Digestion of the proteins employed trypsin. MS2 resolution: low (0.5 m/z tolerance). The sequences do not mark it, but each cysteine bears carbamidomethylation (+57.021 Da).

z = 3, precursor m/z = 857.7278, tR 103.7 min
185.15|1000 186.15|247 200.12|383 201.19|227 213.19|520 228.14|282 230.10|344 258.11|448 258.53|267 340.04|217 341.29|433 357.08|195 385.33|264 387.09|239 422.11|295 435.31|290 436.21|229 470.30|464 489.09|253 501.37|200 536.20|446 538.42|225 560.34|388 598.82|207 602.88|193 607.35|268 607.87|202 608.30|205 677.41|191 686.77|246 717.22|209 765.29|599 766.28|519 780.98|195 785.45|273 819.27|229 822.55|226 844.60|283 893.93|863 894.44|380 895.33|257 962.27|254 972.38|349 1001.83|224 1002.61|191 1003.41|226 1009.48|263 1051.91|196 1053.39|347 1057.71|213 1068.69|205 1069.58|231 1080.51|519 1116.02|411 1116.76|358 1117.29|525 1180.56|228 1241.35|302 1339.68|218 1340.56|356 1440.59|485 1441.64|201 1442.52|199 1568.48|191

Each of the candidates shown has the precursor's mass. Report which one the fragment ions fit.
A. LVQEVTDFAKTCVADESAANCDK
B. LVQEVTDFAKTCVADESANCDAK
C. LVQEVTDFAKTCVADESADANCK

Option: A; peptide: LVQEVTDFAKTCVADESAANCDK.

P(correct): 99%
Explained peaks: a2 = 185.15, y16 2+ = 893.93, y7 = 765.29, b2 = 213.19, y10 = 1080.51, y13 = 1440.59, b4 = 470.30, y4 = 536.20, b3 = 341.29, y20 2+ = 1116.02, y8 = 894.44, y3 = 422.11, b7 = 785.45, y5 = 607.35, y9 = 1009.48, y8 13C = 895.33, b9 = 1003.41, y18 2+ = 1001.83, y12 = 1339.68, b11-H2O 2+ = 607.87, y13 13C = 1441.64, y19 2+ = 1051.91, y14 = 1568.48